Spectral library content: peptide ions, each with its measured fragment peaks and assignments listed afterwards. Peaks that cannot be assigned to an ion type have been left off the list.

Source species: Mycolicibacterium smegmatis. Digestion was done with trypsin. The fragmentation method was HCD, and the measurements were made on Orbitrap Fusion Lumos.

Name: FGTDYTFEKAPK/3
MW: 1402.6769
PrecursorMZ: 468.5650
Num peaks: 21
129.102 907 y1-18
136.075 542 Imm-Y
147.112 305 y1
177.101 469 a2
205.096 531 b2
226.154 355 y2-18
244.164 999 y2
315.201 487 y3
329.180 170 int(EKA)
443.296 426 y4
476.248 271 int(FEKA)
492.261 491 y8^2+
549.774 345 y9^2+
572.335 301 y5
619.803 607 y11-18^2+
628.808 632 y11^2+
719.405 766 y6
820.451 850 y7
983.514 214 y8
984.518 226 y8 M+1
1098.539 158 y9
Match probability: 0.99

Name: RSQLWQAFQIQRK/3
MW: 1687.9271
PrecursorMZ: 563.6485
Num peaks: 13
147.112 526 y1
159.091 497 Imm-W
336.184 460 b5^2+
372.197 136 b3
400.213 397 b6^2+
410.244 327 y6^2+
435.729 352 b7^2+
485.281 999 b4
671.360 563 b5
672.413 641 y5
819.481 648 y6
870.454 400 b7
890.518 695 y7
Match probability: 0.99

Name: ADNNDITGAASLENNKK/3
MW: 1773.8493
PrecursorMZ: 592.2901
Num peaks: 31
147.112 116 y1
159.076 184 a2
187.070 209 b2
201.122 75 int(SL)
229.092 99 int(NN)
230.076 129 int(DN)
344.119 163 int(DNN)
373.212 47 y6^2+
416.729 109 y7^2+
452.246 90 y8^2+
487.765 103 y9^2+
503.291 140 y4
516.276 397 y10^2+
566.799 999 y11^2+
623.341 417 y12^2+
632.334 284 y5
680.854 323 y13^2+
737.876 175 y14^2+
745.417 152 y6
786.386 149 y15-17^2+
794.897 257 y15^2+
832.449 415 y7
843.900 119 y16-17^2+
852.410 123 y16^2+
903.486 318 y8
974.522 99 y9
1013.405 50 b11-17
1014.516 31 y10-17
1031.544 270 y10
1115.571 36 y11-17
1132.592 293 y11
Match probability: 0.99